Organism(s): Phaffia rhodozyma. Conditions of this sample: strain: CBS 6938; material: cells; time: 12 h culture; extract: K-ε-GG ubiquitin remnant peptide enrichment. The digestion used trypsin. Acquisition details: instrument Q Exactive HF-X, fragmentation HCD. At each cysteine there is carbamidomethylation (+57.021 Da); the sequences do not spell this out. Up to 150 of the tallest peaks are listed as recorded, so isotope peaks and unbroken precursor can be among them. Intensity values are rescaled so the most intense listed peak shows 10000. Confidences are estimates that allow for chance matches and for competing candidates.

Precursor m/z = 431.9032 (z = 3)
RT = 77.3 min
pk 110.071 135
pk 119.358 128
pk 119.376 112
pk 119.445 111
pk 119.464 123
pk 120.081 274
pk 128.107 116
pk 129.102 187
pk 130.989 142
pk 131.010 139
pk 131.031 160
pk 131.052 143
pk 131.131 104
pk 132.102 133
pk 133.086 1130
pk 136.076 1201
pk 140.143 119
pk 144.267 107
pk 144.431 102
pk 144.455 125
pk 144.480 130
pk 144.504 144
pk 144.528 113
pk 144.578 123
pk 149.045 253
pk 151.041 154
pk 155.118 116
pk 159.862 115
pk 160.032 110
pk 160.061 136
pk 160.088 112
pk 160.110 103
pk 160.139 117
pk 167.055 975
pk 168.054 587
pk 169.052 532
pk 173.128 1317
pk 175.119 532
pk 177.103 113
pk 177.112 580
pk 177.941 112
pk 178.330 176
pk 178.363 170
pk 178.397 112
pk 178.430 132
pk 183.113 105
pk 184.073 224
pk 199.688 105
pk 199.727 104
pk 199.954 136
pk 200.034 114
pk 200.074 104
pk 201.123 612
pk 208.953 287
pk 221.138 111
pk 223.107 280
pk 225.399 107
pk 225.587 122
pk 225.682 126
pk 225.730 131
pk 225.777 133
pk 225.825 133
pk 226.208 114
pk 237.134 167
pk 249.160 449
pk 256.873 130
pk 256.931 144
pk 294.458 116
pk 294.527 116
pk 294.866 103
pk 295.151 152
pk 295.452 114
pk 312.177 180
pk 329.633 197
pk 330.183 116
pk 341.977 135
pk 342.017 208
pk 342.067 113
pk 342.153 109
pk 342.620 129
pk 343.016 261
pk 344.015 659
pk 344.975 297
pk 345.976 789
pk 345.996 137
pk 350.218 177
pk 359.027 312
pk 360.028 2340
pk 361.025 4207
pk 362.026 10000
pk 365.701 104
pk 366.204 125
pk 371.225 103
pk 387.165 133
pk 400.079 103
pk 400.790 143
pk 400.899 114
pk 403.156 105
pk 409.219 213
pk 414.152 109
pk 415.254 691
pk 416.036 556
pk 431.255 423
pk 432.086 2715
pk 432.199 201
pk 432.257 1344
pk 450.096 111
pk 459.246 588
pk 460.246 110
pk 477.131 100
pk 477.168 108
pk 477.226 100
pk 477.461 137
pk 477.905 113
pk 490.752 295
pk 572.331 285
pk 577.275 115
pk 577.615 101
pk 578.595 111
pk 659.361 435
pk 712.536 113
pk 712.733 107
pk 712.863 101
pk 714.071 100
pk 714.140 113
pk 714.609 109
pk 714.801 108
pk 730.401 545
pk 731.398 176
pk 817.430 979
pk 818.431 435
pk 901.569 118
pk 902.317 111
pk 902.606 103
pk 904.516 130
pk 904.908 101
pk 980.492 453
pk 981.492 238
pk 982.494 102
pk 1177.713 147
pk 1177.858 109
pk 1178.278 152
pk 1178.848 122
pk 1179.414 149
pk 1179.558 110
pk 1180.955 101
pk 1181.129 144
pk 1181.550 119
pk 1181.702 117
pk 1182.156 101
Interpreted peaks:
mz,ion
175.12,y1
312.18,y2
459.25,y3
572.33,y4
659.36,y5
330.18,y5^2
730.40,y6
365.70,y6^2
817.43,y7
409.22,y7^2
980.49,y8
490.75,y8^2
201.12,b2
295.15,y2-NH3
183.11,b2-H2O
173.13,a2
110.07,Imm-H
120.08,Imm-F
136.08,Imm-Y
460.25,y3+i
731.40,y6+i
818.43,y7+i
981.49,y8+i
982.49,y8+2i
Peptide matches:
* LSIYSASIFHR (almost certain, 99%)
PTMs: none; Mass error: +0.0 ppm; Intensity explained: 18%; Backbone bonds with an ion: 9 of 10; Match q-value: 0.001; Source protein: Voltage-dependent ion-selective channel (A0A0F7SW09); Residues: 189-199; Species: Phaffia rhodozyma; Neutral mass: 1292.688 Da